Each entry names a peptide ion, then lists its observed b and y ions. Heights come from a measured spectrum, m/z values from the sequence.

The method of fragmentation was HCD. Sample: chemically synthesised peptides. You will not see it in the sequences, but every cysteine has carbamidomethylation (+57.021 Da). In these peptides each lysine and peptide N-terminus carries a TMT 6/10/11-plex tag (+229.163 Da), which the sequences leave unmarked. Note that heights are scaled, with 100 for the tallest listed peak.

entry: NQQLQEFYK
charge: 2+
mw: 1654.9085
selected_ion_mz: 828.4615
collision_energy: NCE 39
ions:
- mz: 344.213
  rel_int: 92.0
  label: "b1"
- mz: 376.276
  rel_int: 90.0
  label: "y1"
- mz: 472.272
  rel_int: 75.0
  label: "b2"
- mz: 539.339
  rel_int: 57.0
  label: "y2"
- mz: 600.330
  rel_int: 100.0
  label: "b3"
- mz: 686.407
  rel_int: 52.0
  label: "y3"
- mz: 713.414
  rel_int: 41.0
  label: "b4"
- mz: 815.450
  rel_int: 26.0
  label: "y4"
- mz: 841.473
  rel_int: 35.0
  label: "b5"
- mz: 943.509
  rel_int: 22.0
  label: "y5"
- mz: 970.516
  rel_int: 33.0
  label: "b6"
- mz: 1056.593
  rel_int: 15.0
  label: "y6"
- mz: 1117.584
  rel_int: 14.0
  label: "b7"
- mz: 1184.651
  rel_int: 6.0
  label: "y7"
- mz: 1280.647
  rel_int: 5.0
  label: "b8"
- mz: 1312.710
  rel_int: 2.0
  label: "y8"

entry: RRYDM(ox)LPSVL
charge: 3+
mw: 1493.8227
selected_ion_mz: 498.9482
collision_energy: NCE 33
ions:
- mz: 132.102
  rel_int: 39.0
  label: "y1"
- mz: 231.170
  rel_int: 7.0
  label: "y2"
- mz: 410.735
  rel_int: 22.0
  label: "b4^2+"
- mz: 415.255
  rel_int: 2.0
  label: "y4"
- mz: 484.253
  rel_int: 7.0
  label: "b5^2+"
- mz: 540.795
  rel_int: 15.0
  label: "b6^2+"
- mz: 589.321
  rel_int: 3.0
  label: "b7^2+"
- mz: 632.837
  rel_int: 100.0
  label: "b8^2+"
- mz: 682.371
  rel_int: 34.0
  label: "b9^2+"
- mz: 820.463
  rel_int: 2.0
  label: "b4"

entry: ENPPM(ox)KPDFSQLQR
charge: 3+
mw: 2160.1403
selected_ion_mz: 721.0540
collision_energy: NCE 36
ions:
- mz: 175.119
  rel_int: 44.6
  label: "y1"
- mz: 303.178
  rel_int: 3.1
  label: "y2"
- mz: 359.213
  rel_int: 47.7
  label: "b1"
- mz: 416.262
  rel_int: 6.2
  label: "y3"
- mz: 473.256
  rel_int: 87.7
  label: "b2"
- mz: 544.320
  rel_int: 6.2
  label: "y4"
- mz: 570.308
  rel_int: 13.8
  label: "b3"
- mz: 586.331
  rel_int: 20.0
  label: "b6^2+"
- mz: 631.352
  rel_int: 9.2
  label: "y5"
- mz: 674.383
  rel_int: 13.8
  label: "y9^2+"
- mz: 692.371
  rel_int: 24.6
  label: "b8^2+"
- mz: 765.905
  rel_int: 6.2
  label: "b9^2+"
- mz: 778.421
  rel_int: 100.0
  label: "y6"
- mz: 796.427
  rel_int: 7.7
  label: "y11^2+"
- mz: 809.421
  rel_int: 6.2
  label: "b10^2+"
- mz: 844.953
  rel_int: 23.1
  label: "y12^2+"
- mz: 873.450
  rel_int: 13.8
  label: "b11^2+"
- mz: 893.448
  rel_int: 6.2
  label: "y7"
- mz: 929.992
  rel_int: 3.1
  label: "b12^2+"
- mz: 990.500
  rel_int: 61.5
  label: "y8"
- mz: 994.022
  rel_int: 7.7
  label: "b13^2+"
- mz: 1347.758
  rel_int: 3.1
  label: "y9"

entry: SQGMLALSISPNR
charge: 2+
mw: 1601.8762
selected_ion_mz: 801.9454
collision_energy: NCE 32
ions:
- mz: 175.119
  rel_int: 63.0
  label: "y1"
- mz: 289.162
  rel_int: 3.0
  label: "y2"
- mz: 317.202
  rel_int: 71.0
  label: "b1"
- mz: 386.215
  rel_int: 44.0
  label: "y3"
- mz: 445.261
  rel_int: 51.0
  label: "b2"
- mz: 473.247
  rel_int: 47.0
  label: "y4"
- mz: 502.282
  rel_int: 31.0
  label: "b3"
- mz: 586.331
  rel_int: 17.0
  label: "y5"
- mz: 633.323
  rel_int: 69.0
  label: "b4"
- mz: 673.363
  rel_int: 49.0
  label: "y6"
- mz: 746.407
  rel_int: 70.0
  label: "b5"
- mz: 786.447
  rel_int: 48.0
  label: "y7"
- mz: 817.444
  rel_int: 100.0
  label: "b6"
- mz: 857.484
  rel_int: 57.0
  label: "y8"
- mz: 930.528
  rel_int: 71.0
  label: "b7"
- mz: 970.568
  rel_int: 50.0
  label: "y9"
- mz: 1017.560
  rel_int: 63.0
  label: "b8"
- mz: 1101.609
  rel_int: 20.0
  label: "y10"
- mz: 1130.644
  rel_int: 33.0
  label: "b9"
- mz: 1158.630
  rel_int: 69.0
  label: "y11"
- mz: 1217.676
  rel_int: 70.0
  label: "b10"
- mz: 1286.688
  rel_int: 51.0
  label: "y12"
- mz: 1428.772
  rel_int: 25.0
  label: "b12"

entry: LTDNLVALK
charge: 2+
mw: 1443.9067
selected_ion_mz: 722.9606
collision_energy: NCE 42
ions:
- mz: 343.254
  rel_int: 59.0
  label: "b1"
- mz: 376.276
  rel_int: 81.0
  label: "y1"
- mz: 444.302
  rel_int: 20.0
  label: "b2"
- mz: 489.360
  rel_int: 44.0
  label: "y2"
- mz: 559.329
  rel_int: 100.0
  label: "b3"
- mz: 560.397
  rel_int: 57.0
  label: "y3"
- mz: 659.465
  rel_int: 27.0
  label: "y4"
- mz: 673.372
  rel_int: 89.0
  label: "b4"
- mz: 772.549
  rel_int: 7.0
  label: "y5"
- mz: 786.456
  rel_int: 60.0
  label: "b5"
- mz: 885.524
  rel_int: 35.0
  label: "b6"
- mz: 886.592
  rel_int: 13.0
  label: "y6"
- mz: 956.561
  rel_int: 21.0
  label: "b7"
- mz: 1001.619
  rel_int: 4.0
  label: "y7"
- mz: 1069.646
  rel_int: 5.0
  label: "b8"
- mz: 1102.667
  rel_int: 6.0
  label: "y8"

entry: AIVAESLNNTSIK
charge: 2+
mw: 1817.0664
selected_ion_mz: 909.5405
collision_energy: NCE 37
ions:
- mz: 301.207
  rel_int: 100.0
  label: "b1"
- mz: 376.276
  rel_int: 69.0
  label: "y1"
- mz: 414.291
  rel_int: 94.0
  label: "b2"
- mz: 489.360
  rel_int: 21.0
  label: "y2"
- mz: 513.360
  rel_int: 64.0
  label: "b3"
- mz: 576.392
  rel_int: 27.0
  label: "y3"
- mz: 584.397
  rel_int: 36.0
  label: "b4"
- mz: 677.440
  rel_int: 15.0
  label: "y4"
- mz: 713.440
  rel_int: 36.0
  label: "b5"
- mz: 791.482
  rel_int: 11.0
  label: "y5"
- mz: 800.472
  rel_int: 25.0
  label: "b6"
- mz: 905.525
  rel_int: 14.0
  label: "y6"
- mz: 913.556
  rel_int: 7.0
  label: "b7"
- mz: 1018.609
  rel_int: 6.0
  label: "y7"
- mz: 1027.599
  rel_int: 8.0
  label: "b8"
- mz: 1105.641
  rel_int: 11.0
  label: "y8"
- mz: 1141.641
  rel_int: 5.0
  label: "b9"
- mz: 1234.684
  rel_int: 6.0
  label: "y9"
- mz: 1242.689
  rel_int: 2.0
  label: "b10"
- mz: 1305.721
  rel_int: 9.0
  label: "y10"
- mz: 1329.721
  rel_int: 2.0
  label: "b11"
- mz: 1404.790
  rel_int: 6.0
  label: "y11"
- mz: 1517.874
  rel_int: 2.0
  label: "y12"

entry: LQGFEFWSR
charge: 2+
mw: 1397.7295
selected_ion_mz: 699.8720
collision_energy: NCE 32
ions:
- mz: 175.119
  rel_int: 100.0
  label: "y1"
- mz: 262.151
  rel_int: 21.0
  label: "y2"
- mz: 343.254
  rel_int: 85.0
  label: "b1"
- mz: 448.230
  rel_int: 17.0
  label: "y3"
- mz: 471.313
  rel_int: 47.0
  label: "b2"
- mz: 528.334
  rel_int: 36.0
  label: "b3"
- mz: 595.299
  rel_int: 73.0
  label: "y4"
- mz: 675.403
  rel_int: 47.0
  label: "b4"